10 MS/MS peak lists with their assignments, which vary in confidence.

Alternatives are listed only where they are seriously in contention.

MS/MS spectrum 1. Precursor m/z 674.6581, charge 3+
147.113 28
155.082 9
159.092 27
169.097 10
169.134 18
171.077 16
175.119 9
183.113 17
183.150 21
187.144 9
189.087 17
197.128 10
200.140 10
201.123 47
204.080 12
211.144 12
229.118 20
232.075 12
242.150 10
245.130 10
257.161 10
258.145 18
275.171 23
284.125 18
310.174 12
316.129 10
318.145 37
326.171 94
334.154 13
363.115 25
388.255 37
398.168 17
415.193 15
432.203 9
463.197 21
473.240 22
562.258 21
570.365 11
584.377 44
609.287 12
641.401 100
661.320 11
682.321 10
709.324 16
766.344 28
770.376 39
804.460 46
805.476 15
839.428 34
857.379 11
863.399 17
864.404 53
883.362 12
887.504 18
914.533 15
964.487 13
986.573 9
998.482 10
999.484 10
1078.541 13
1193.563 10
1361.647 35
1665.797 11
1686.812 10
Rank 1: STFPLDPADNC(cam)YGPVLQK (prob. 99%)
Chemical formula: C90H136N22O29S
Calculated monoisotopic mass: 2020.9564 Da
Backbone bonds with an ion: 12 of 17
Organism: Nematostella vectensis
Termini: one end was not made by the enzyme
Peaks accounted for:
m/z 147.11: y1
m/z 171.08: b2-H2O
m/z 189.09: b2
m/z 257.16: y2-H2O
m/z 258.15: y2-NH3
m/z 275.17: y2
m/z 284.13: DPA internal
m/z 318.15: b3-H2O
m/z 326.17: PLD internal
m/z 388.26: y3
m/z 398.17: PADN internal
m/z 415.19: b4-H2O
m/z 473.24: FPLD internal
m/z 584.38: y5
m/z 609.29: PLDPAD internal
m/z 641.40: y6
m/z 661.32: b6
m/z 804.46: y7
m/z 964.49: y8
m/z 1078.54: y9
m/z 1193.56: y10
m/z 1361.65: y12
m/z 1686.81: y15

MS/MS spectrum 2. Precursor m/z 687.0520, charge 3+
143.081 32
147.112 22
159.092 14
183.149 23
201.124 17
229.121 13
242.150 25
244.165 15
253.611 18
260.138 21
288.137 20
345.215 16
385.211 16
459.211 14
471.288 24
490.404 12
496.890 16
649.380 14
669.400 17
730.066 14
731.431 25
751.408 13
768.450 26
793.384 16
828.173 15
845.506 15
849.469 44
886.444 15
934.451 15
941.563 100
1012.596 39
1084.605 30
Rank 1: (carb)-VVSQYSNLLAPISVDAVLK (prob. 35%)
Peaks accounted for:
m/z 143.08: b1
m/z 147.11: y1
m/z 242.15: b2
m/z 471.29: y9++
m/z 731.43: y7
m/z 934.45: b8
m/z 941.56: y9
m/z 1012.60: y10

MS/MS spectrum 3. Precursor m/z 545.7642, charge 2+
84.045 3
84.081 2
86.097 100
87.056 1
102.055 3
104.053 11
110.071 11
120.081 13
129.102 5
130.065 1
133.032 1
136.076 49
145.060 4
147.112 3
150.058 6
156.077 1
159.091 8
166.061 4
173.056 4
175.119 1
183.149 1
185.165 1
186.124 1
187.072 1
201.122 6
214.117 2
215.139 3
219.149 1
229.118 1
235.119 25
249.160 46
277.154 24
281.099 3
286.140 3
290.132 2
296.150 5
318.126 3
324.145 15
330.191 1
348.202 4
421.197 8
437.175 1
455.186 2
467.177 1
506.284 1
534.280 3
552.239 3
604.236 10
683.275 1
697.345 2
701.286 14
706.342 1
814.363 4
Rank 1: IYLPHWMM (prob. 99%)
Chemical formula: C53H75N11O10S2
Calculated monoisotopic mass: 1089.5140 Da
Backbone bonds with an ion: 6 of 7
Termini: one end was not made by the enzyme
Peaks accounted for:
m/z 86.10: immonium L/I
m/z 104.05: immonium M
m/z 110.07: immonium H
m/z 136.08: immonium Y
m/z 150.06: y1
m/z 159.09: immonium W
m/z 235.12: PH internal
m/z 249.16: a2
m/z 277.15: b2
m/z 281.10: y2
m/z 290.13: WM-CO internal
m/z 296.15: HW-CO internal
m/z 318.13: WM internal
m/z 324.15: HW internal
m/z 348.20: LPH internal
m/z 421.20: PHW internal
m/z 455.19: HWM internal
m/z 467.18: y3
m/z 534.28: LPHW internal
m/z 552.24: PHWM internal
m/z 604.24: y4
m/z 701.29: y5

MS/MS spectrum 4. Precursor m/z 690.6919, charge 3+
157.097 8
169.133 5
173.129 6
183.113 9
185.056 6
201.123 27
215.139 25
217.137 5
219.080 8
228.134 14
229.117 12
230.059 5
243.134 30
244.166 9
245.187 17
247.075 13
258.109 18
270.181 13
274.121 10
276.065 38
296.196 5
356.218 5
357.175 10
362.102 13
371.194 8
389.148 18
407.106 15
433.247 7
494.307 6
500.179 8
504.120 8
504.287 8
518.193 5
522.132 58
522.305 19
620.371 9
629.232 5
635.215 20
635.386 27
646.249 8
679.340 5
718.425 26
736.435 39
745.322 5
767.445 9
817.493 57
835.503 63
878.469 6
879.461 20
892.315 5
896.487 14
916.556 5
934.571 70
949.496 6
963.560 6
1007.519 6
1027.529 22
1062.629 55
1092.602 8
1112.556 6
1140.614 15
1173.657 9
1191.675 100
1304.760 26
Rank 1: VTLAHLTVVQELC(cam)DMDLL (prob. 99%)
Chemical formula: C90H152N22O29S2
Calculated monoisotopic mass: 2069.0537 Da
Backbone bonds with an ion: 10 of 17
Organism: Nematostella vectensis
Termini: one end was not made by the enzyme
Peaks accounted for:
m/z 173.13: a2
m/z 183.11: b2-H2O
m/z 201.12: b2
m/z 215.14: TL internal
m/z 219.08: DM-CO internal
m/z 228.13: VQ internal
m/z 229.12: DL internal
m/z 243.13: EL internal
m/z 245.19: y2
m/z 247.08: DM internal
m/z 258.11: QE internal
m/z 274.12: LC(cam) internal
m/z 276.07: C(cam)D internal
m/z 296.20: b3-H2O
m/z 357.18: VQE internal
m/z 362.10: DMD internal
m/z 371.19: QEL internal
m/z 389.15: LC(cam)D internal
m/z 407.11: C(cam)DM internal
m/z 494.31: a5
m/z 518.19: ELC(cam)D internal
m/z 522.13: C(cam)DMD internal
m/z 522.31: b5
m/z 635.39: b6
m/z 718.43: b7-H2O
m/z 736.44: b7
m/z 817.49: b8-H2O
m/z 835.50: b8
m/z 916.56: b9-H2O
m/z 934.57: b9
m/z 1062.63: b10
m/z 1173.66: b11-H2O
m/z 1191.68: b11
m/z 1304.76: b12

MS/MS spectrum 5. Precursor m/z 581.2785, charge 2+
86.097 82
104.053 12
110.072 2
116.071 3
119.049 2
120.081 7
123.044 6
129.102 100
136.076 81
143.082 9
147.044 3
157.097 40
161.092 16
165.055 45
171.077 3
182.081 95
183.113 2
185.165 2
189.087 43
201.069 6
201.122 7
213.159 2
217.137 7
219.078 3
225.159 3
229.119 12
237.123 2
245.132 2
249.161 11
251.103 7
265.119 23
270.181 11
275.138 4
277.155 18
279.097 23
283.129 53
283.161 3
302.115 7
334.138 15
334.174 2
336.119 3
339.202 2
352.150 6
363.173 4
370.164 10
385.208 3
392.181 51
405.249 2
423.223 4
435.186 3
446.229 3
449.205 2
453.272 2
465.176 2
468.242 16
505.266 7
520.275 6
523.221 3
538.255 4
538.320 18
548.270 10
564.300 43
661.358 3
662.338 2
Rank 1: GVLDYLMSTY (prob. 99%)
Chemical formula: C53H80N10O17S
Calculated monoisotopic mass: 1160.5424 Da
Backbone bonds with an ion: 8 of 9
Organism: Nematostella vectensis
Termini: one end was not made by the enzyme
Peaks accounted for:
m/z 86.10: immonium L/I
m/z 104.05: immonium M
m/z 129.10: a2
m/z 136.08: immonium Y
m/z 157.10: b2
m/z 161.09: ST-CO internal
m/z 171.08: ST-H2O internal
m/z 182.08: y1
m/z 185.17: VL-CO internal
m/z 189.09: ST internal
m/z 201.07: MS-H2O internal
m/z 201.12: LD-CO internal
m/z 213.16: VL internal
m/z 217.14: LM-CO internal
m/z 219.08: MS internal
m/z 229.12: LD internal
m/z 245.13: LM internal
m/z 249.16: YL-CO internal
m/z 251.10: DY-CO internal
m/z 265.12: y2-H2O
m/z 270.18: b3
m/z 277.16: YL internal
m/z 279.10: DY internal
m/z 283.13: y2
m/z 352.15: y3-H2O
m/z 370.16: y3
m/z 385.21: b4
m/z 392.18: LDY internal
m/z 505.27: LDYL internal
m/z 520.28: a5
m/z 523.22: DYLM internal
m/z 548.27: b5
m/z 661.36: b6

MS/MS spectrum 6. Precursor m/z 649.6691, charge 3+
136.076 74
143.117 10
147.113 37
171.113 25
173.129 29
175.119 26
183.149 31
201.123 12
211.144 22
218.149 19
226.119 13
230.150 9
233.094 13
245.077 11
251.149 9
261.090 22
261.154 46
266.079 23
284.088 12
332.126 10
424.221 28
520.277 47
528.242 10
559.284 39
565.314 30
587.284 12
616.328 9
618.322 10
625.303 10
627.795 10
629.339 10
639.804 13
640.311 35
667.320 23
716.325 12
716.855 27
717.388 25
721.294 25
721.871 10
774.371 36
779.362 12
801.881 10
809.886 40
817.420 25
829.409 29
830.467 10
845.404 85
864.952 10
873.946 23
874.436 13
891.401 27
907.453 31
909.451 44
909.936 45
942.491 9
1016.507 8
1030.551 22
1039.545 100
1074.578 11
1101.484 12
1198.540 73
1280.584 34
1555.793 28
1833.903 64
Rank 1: KYEEQTKPLIEYYNK selected as M+1 (prob. 99%)
Chemical formula: C90H136N20O28
Calculated monoisotopic mass: 1944.9833 Da
Backbone bonds with an ion: 10 of 14
Organism: Nematostella vectensis
Peaks accounted for:
m/z 136.08: immonium Y
m/z 147.11: y1
m/z 261.15: y2
m/z 424.22: y3
m/z 520.28: y8++
m/z 587.28: y4
m/z 716.33: y5
m/z 779.36: b6
m/z 829.41: y6
m/z 907.45: b7
m/z 909.45: y14++
m/z 942.49: y7
m/z 1039.55: y8

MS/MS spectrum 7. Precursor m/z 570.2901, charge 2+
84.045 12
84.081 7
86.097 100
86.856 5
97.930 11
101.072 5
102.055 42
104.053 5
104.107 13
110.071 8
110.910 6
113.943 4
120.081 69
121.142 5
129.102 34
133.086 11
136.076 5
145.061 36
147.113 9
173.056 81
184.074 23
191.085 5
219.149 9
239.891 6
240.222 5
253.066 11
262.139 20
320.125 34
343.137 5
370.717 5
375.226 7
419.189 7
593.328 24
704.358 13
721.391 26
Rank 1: (carb)-EFVQAFLDK (prob. 90%)
Chemical formula: C53H78N12O16
Calculated monoisotopic mass: 1138.5659 Da
Backbone bonds with an ion: 7 of 8
Organism: Nematostella vectensis
Peaks accounted for:
m/z 84.05: immonium E-H2O
m/z 84.08: immonium K-NH3
m/z 86.10: immonium L/I
m/z 101.07: immonium Q
m/z 102.06: immonium E
m/z 120.08: immonium F
m/z 129.10: y1-H2O
m/z 145.06: a1
m/z 147.11: y1
m/z 173.06: b1
m/z 262.14: y2
m/z 320.13: b2
m/z 375.23: y3
m/z 419.19: b3
m/z 593.33: y5
m/z 704.36: y6-NH3
m/z 721.39: y6

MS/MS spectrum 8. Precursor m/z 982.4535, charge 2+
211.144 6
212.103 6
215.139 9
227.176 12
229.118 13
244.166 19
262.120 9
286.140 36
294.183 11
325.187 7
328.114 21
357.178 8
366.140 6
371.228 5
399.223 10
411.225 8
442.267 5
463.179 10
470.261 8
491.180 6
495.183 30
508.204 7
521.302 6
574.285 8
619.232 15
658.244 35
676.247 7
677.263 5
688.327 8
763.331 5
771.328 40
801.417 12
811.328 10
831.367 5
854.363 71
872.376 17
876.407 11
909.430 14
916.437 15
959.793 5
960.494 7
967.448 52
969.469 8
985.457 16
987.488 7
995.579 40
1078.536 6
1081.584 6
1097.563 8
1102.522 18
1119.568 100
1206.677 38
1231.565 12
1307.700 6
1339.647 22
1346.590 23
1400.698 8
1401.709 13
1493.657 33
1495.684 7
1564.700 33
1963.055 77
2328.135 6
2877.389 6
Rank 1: DLGLAFDEWDLNYYTK selected as M+1 (prob. 90%)
Chemical formula: C92H127N19O29
Calculated monoisotopic mass: 1961.9047 Da
Backbone bonds with an ion: 12 of 15
Organism: Nematostella vectensis
Peaks accounted for:
m/z 229.12: b2
m/z 286.14: b3
m/z 371.23: a4
m/z 399.22: b4
m/z 411.23: y3
m/z 442.27: a5
m/z 463.18: AFDE internal
m/z 470.26: b5
m/z 574.29: y4
m/z 688.33: y5
m/z 801.42: y6
m/z 916.44: y7
m/z 1102.52: y8
m/z 1231.57: y9
m/z 1346.59: y10
m/z 1493.66: y11
m/z 1564.70: y12

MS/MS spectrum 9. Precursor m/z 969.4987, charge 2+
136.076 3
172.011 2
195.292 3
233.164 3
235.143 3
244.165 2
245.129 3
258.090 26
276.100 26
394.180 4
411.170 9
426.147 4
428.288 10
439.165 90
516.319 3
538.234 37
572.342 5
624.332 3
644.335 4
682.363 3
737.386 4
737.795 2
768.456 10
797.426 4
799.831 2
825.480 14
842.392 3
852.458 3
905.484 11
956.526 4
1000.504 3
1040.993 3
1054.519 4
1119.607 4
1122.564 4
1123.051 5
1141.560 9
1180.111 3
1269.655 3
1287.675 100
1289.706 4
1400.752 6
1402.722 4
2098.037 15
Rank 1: (carb)-TMYVLPFSMGPVGSPIAK (prob. 90%)
Chemical formula: C89H140N20O24S2
Calculated monoisotopic mass: 1936.9791 Da
Backbone bonds with an ion: 9 of 17
Organism: Nematostella vectensis
Peaks accounted for:
m/z 136.08: immonium Y
m/z 245.13: PF internal
m/z 258.09: b2-H2O
m/z 276.10: b2
m/z 394.18: MYV internal
m/z 411.17: a3
m/z 428.29: y4
m/z 439.17: b3
m/z 538.23: b4
m/z 572.34: y6
m/z 644.34: y13++
m/z 768.46: y8
m/z 825.48: y9
m/z 956.53: y10
m/z 1269.66: y13-H2O
m/z 1287.68: y13
m/z 1400.75: y14

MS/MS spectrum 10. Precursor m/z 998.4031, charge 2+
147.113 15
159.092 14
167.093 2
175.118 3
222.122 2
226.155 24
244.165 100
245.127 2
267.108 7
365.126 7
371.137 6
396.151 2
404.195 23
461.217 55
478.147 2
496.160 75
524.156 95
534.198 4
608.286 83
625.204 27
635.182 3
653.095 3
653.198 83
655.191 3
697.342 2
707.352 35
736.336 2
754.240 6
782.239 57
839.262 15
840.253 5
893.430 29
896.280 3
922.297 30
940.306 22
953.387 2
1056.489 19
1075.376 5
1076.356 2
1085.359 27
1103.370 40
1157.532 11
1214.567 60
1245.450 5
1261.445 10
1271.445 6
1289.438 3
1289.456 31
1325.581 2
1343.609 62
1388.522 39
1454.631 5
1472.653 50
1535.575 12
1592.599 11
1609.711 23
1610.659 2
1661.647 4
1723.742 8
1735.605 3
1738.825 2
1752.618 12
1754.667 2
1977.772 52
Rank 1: C(pyrocam)EGGHEEGTYWVFGC(cam)PK (prob. 75%)
Peaks accounted for:
m/z 147.11: y1
m/z 159.09: immonium W
m/z 226.16: y2-H2O
m/z 244.17: y2
m/z 267.11: HE internal
m/z 365.13: FGC(cam) internal
m/z 396.15: HEE internal
m/z 404.20: y3
m/z 461.22: y4
m/z 496.16: a5
m/z 524.16: b5
m/z 608.29: y5
m/z 625.20: a6
m/z 635.18: b6-H2O
m/z 653.20: b6
m/z 707.35: y6
m/z 754.24: a7
m/z 782.24: b7
m/z 839.26: b8
m/z 893.43: y7
m/z 922.30: b9-H2O
m/z 940.31: b9
m/z 1056.49: y8
m/z 1075.38: a10
m/z 1085.36: b10-H2O
m/z 1103.37: b10
m/z 1157.53: y9
m/z 1214.57: y10
m/z 1271.45: b11-H2O
m/z 1289.46: b11
m/z 1325.58: y11-H2O
m/z 1343.61: y11
m/z 1388.52: b12
m/z 1454.63: y12-H2O
m/z 1472.65: y12
m/z 1535.58: b13
m/z 1592.60: b14
m/z 1609.71: y13
m/z 1723.74: y15

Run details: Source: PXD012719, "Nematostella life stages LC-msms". Taxon: Nematostella vectensis. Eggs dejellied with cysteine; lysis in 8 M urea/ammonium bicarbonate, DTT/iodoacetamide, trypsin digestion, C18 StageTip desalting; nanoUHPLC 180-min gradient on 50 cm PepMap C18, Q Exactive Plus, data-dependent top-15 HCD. Proteins were digested with trypsin. Where isotope peaks gave a fragment's charge, it was converted to its singly charged m/z.